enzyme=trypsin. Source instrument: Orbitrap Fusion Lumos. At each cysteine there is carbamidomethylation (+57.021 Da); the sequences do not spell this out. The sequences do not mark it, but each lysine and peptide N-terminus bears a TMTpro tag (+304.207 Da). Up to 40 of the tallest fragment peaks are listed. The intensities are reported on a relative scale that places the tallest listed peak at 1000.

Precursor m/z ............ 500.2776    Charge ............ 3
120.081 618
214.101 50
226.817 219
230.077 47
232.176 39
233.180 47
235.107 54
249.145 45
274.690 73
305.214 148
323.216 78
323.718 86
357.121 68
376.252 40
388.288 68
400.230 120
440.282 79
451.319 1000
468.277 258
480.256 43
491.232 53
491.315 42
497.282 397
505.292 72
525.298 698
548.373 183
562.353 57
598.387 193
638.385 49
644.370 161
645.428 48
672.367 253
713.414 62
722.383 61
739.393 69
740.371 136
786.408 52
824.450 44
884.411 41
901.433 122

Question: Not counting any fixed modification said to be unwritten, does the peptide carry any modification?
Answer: None.

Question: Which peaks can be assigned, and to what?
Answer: 451.32 [y1 +K], 598.39 [y2 +F], 713.41 [y3 +D], 468.28 [b1 +Y], 525.30 [b2 +G], 672.37 [b3 +F], 786.41 [b4 +N], 901.43 [b5 +D], 884.41 [b5-NH3], 440.28 [a1], 644.37 [a3], 230.08 [int ND], 120.08 [F immonium], 305.21 [cleaved tag]

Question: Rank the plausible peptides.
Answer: YGFNDFK
Estimated confidence: firm
Alternative assignments: none

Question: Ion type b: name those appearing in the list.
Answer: b1, b2, b3, b4 and b5.

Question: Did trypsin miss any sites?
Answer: No missed sites.

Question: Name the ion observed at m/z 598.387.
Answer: m/z 598.387, ion y2, the last 2 residues (FK), charge 1+.

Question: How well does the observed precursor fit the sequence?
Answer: Calculated m/z: 500.2777; error: -0.2 ppm.